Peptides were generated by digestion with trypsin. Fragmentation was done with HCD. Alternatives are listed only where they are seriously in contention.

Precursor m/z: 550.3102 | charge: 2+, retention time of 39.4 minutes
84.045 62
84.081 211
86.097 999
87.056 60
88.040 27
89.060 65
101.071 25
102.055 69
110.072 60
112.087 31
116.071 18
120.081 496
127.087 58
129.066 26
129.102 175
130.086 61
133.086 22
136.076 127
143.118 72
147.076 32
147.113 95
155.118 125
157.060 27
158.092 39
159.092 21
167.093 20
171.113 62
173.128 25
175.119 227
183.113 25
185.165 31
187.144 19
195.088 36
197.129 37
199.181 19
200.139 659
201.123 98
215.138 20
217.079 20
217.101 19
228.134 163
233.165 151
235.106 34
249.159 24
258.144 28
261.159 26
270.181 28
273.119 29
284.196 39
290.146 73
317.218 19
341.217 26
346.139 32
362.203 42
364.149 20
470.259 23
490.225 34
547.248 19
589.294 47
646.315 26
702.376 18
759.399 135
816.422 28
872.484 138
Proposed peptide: (cam)-GIIGLVAEDR (confidence 70%) or something unlisted (confidence 30%)
Ions assigned: 175.119 is y1, 290.146 is y2, 490.225 is y4, 589.294 is y5, 702.376 is y6, 759.399 is y7, 872.484 is y8, 228.134 is b2, 341.217 is b3, 158.092 is y1-NH3, 273.119 is y2-NH3, 87.056 is a1, 200.139 is a2, 143.118 is int IG-CO, 171.113 is int IG, 270.181 is int GLV, 284.196 is int IIG, 84.045 is immonium E-H2O, 86.097 is immonium L/I, 88.040 is immonium D, 102.055 is immonium E, 112.087 is immonium R-NH3